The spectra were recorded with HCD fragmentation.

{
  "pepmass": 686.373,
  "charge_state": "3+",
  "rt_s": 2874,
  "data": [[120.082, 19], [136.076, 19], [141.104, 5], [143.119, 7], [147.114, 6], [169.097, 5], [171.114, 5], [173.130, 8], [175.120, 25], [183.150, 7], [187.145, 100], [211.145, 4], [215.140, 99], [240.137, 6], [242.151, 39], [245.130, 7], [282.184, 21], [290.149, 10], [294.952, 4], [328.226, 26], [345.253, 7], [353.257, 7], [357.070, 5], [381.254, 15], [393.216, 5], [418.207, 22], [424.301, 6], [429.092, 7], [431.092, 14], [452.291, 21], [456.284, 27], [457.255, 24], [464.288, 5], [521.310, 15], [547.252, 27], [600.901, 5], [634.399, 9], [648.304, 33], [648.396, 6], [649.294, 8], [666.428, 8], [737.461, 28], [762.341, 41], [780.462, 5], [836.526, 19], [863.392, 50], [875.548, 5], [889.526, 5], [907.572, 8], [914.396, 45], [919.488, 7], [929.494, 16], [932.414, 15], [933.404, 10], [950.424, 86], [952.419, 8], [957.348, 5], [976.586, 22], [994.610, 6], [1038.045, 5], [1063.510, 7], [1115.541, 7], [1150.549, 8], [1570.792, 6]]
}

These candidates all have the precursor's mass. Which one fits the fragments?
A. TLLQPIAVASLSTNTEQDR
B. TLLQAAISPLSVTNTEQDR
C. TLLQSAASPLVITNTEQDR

A: TLLQPIAVASLSTNTEQDR. How many b and y ions does each candidate match? 18 for A, 10 for B and 10 for C.

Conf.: 99%
Interpreted peaks: 143.119 [int AV-CO], 171.114 [int AV], 175.120 [y(1)], 183.150 [int PI-CO], 187.145 [a(2)], 211.145 [int PI], 215.140 [b(2)], 242.151 [int LQ], 282.184 [int PIA], 290.149 [y(2)], 328.226 [b(3)], 381.254 [int PIAV], 418.207 [y(3)], 452.291 [int LLQP], 456.284 [b(4)], 547.252 [y(4)], 648.304 [y(5)], 666.428 [b(6)], 737.461 [b(7)], 762.341 [y(6)], 836.526 [b(8)], 863.392 [y(7)], 907.572 [b(9)], 932.414 [y(8)-H2O], 933.404 [y(8)-NH3], 950.424 [y(8)], 976.586 [b(10)-H2O], 994.610 [b(10)], 1063.510 [y(9)], 1150.549 [y(10)]